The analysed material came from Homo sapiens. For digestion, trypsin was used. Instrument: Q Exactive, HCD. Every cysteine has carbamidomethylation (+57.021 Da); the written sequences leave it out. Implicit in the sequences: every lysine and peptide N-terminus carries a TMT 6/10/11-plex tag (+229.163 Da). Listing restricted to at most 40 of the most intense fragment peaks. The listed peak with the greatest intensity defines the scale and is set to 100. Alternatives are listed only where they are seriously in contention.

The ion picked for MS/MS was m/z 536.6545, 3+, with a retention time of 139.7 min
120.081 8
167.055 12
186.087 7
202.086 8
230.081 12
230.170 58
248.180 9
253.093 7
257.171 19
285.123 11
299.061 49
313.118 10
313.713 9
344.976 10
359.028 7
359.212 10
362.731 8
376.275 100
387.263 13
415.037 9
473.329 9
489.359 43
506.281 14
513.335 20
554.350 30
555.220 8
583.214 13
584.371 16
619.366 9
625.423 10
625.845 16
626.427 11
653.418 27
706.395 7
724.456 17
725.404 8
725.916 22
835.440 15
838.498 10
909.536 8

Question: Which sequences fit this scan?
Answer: EFLSELQRK
Posterior probability: 99%
Also possible: none in contention

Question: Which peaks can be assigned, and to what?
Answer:
imm F: 120.08
whole tag: 230.17
b_1: 359.21
y_1: 376.28
y_4++: 387.26
b_2: 506.28
b_3: 619.37
b_4: 706.40
b_5: 835.44

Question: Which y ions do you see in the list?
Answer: y1 and y4.

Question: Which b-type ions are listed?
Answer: b1, b2, b3, b4 and b5.

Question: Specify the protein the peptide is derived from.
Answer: Septin-8 (SEPTIN8, Q92599), residues 332 to 340.

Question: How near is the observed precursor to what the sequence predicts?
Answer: The m/z calculates to 536.6556, so the error is -2.0 ppm.